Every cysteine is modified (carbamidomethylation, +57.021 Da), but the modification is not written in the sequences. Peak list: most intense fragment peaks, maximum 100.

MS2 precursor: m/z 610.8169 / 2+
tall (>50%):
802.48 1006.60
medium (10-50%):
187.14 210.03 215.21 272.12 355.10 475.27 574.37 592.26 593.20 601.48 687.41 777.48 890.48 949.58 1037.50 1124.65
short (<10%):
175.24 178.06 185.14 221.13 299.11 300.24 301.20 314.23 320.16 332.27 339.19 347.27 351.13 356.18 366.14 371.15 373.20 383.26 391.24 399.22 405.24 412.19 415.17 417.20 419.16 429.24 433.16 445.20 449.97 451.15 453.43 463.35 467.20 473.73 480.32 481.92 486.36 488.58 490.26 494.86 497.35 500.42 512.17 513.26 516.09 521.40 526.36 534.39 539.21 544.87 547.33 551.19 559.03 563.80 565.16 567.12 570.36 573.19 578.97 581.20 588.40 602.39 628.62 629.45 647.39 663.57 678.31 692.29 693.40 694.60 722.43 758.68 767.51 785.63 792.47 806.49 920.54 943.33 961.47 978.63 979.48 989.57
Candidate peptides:
- DVGFDIVQTAR | near certain
Mods: none
Calculated mass: 1219.6197 Da
Matched intensity: 40%
Cleavages seen: 8 of 10
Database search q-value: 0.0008
Peaks accounted for: {"y9": 1006.60, "y7": 802.48, "y5": 574.37, "a2": 187.14, "y6": 687.41, "y8": 949.58, "y4": 475.27, "b3": 272.12, "b2": 215.21, "y9-NH3": 989.57, "b5": 534.39, "b4": 419.16, "b6": 647.39, "y3": 347.27, "a4": 391.24, "y1": 175.24}

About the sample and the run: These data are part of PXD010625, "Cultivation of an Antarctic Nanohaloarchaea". The sample: run type: fraction series; organism: Candidatus Nanohaloarchaeum antarcticus with Halorubrum lacusprofundi (enrichment co-culture); material: cells (whole cell protein extract); extract: SDS-PAGE gel slice, in-gel trypsin digest; fraction: gel slice 175-315 kDa. Proteolysis was carried out with trypsin. Recorded on Orbitrap Fusion Lumos. Low-resolution MS/MS; allow 0.5 m/z on fragment masses.